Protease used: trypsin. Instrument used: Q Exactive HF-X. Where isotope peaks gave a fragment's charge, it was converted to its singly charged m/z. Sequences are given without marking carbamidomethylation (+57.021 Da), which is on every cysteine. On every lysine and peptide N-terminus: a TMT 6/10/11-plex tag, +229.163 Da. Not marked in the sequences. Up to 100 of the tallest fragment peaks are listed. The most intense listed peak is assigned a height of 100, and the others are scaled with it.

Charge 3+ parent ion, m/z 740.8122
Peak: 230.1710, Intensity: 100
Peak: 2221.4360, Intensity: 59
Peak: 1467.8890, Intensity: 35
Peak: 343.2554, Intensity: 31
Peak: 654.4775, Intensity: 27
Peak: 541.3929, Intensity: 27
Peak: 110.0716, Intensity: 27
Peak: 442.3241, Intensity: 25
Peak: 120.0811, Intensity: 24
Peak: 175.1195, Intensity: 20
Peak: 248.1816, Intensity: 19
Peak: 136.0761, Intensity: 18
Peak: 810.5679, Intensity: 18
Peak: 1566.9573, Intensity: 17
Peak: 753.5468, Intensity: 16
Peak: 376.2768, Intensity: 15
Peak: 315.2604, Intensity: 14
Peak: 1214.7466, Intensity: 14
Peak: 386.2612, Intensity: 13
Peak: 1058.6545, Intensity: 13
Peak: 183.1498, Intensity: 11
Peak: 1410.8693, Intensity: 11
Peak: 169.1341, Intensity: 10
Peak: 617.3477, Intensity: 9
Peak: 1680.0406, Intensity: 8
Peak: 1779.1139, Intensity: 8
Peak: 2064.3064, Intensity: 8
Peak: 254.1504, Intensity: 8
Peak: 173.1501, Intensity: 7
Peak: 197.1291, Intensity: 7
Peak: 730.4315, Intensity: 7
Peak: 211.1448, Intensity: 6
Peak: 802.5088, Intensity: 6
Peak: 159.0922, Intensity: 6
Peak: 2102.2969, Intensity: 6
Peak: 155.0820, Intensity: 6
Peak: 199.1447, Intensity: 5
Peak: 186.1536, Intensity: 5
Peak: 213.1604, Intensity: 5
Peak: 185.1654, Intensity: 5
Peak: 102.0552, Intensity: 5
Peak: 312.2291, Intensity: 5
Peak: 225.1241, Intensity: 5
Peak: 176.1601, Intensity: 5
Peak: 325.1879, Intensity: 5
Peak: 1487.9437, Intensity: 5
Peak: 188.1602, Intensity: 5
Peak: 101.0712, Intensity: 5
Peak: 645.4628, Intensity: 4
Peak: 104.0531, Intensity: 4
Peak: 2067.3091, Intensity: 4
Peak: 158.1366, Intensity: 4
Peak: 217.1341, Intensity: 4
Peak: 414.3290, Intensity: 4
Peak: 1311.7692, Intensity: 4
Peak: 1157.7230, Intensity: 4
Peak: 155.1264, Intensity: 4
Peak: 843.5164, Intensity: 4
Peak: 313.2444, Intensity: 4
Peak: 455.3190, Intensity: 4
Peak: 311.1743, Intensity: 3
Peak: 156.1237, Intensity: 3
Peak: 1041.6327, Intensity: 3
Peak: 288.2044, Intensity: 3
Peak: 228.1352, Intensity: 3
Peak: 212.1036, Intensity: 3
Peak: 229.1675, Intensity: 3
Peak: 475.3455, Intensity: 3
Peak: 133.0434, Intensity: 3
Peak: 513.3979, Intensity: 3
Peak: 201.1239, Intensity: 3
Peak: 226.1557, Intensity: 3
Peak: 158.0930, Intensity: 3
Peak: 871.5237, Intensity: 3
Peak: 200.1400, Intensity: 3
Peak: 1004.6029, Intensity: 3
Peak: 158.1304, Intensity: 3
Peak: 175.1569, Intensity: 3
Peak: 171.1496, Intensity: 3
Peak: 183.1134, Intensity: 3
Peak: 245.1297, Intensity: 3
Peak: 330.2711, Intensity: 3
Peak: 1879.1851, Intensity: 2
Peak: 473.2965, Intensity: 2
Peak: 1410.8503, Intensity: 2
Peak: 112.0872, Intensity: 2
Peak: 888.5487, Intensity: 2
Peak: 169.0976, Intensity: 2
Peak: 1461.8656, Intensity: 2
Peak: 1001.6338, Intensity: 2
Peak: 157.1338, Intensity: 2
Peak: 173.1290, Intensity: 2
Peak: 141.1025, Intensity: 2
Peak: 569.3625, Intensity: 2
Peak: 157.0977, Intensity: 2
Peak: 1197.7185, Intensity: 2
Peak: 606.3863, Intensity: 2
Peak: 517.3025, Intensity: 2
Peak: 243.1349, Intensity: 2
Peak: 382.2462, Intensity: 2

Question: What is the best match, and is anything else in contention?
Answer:
#1 LVVLVGPVGVGLNELKR (0.99)

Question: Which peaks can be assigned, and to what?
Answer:
230.1710  tag ion
1467.8890  y12
343.2554  b1
654.4775  b4
541.3929  b3
442.3241  b2
175.1195  y1
810.5679  b6
1566.9573  y13
753.5468  b5
315.2604  a1
1214.7466  y9
1058.6545  y7
1410.8693  y11
1680.0406  y14
1779.1139  y15
254.1504  internal VGP
102.0552  immonium E
312.2291  internal VVL
645.4628  y3
414.3290  a2
1157.7230  y8
311.1743  internal GPVG
1041.6327  y7-NH3
513.3979  a3
158.0930  y1-NH3
871.5237  y5-NH3
112.0872  immonium R-NH3
888.5487  y5
1001.6338  y6
1197.7185  y9-NH3

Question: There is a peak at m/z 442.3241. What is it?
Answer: The ion b2 accounts for m/z 442.3241: the first 2 residues (LV), charge 1+.

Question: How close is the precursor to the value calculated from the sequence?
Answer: Computed m/z 740.8118, giving +0.6 ppm error.

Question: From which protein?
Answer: MAGUK p55 subfamily member 7 (MPP7, Q5T2T1), residues 370 to 386.

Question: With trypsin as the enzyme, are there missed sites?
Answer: The count is 1, after K16.